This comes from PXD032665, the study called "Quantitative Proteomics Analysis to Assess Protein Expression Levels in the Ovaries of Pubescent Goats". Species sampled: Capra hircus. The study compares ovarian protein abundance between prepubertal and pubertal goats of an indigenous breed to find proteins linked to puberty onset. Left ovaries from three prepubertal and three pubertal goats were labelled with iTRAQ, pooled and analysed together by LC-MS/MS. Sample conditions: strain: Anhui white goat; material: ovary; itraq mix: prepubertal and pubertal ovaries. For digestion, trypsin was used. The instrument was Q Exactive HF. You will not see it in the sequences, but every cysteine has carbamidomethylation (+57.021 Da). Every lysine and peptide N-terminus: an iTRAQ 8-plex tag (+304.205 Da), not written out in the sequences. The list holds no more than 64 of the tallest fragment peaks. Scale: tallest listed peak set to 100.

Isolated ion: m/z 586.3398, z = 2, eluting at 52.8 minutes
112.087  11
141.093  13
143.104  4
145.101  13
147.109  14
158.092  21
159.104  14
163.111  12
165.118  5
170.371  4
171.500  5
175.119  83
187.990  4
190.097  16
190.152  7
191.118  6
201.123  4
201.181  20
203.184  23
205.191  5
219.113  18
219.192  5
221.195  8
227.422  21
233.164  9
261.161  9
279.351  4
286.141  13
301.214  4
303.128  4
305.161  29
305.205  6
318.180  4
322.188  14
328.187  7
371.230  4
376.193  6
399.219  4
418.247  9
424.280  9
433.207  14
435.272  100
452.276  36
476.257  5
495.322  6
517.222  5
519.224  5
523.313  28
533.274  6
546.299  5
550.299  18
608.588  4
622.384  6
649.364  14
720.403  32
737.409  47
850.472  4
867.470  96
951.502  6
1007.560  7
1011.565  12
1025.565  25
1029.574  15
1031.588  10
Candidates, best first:
1. FAVDLFR [0.99]
PTMs: only the fixed ones | Chemical formula: C49[13C]7H86N13[15N]O13 | Monoisotopic mass: 1170.6704 Da | Mass error: -4.6 ppm | Matched intensity: 52% | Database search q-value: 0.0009 | Stretches of unproven order: none
Peak assignments: immonium R-NH3 (112.087); y1-NH3 (158.092); y1 (175.119); int(LF-CO) (233.164); int(LF) (261.161); int(AVD) (286.141); y2-NH3 (305.161); y2 (322.188); int(VDL) (328.187); y3-NH3 (418.247); a1 (424.280); y3 (435.272); b1 (452.276); a2 (495.322); b2 (523.313); y4-NH3 (533.274); y4 (550.299); b3 (622.384); y5 (649.364); y6 (720.403); b4 (737.409)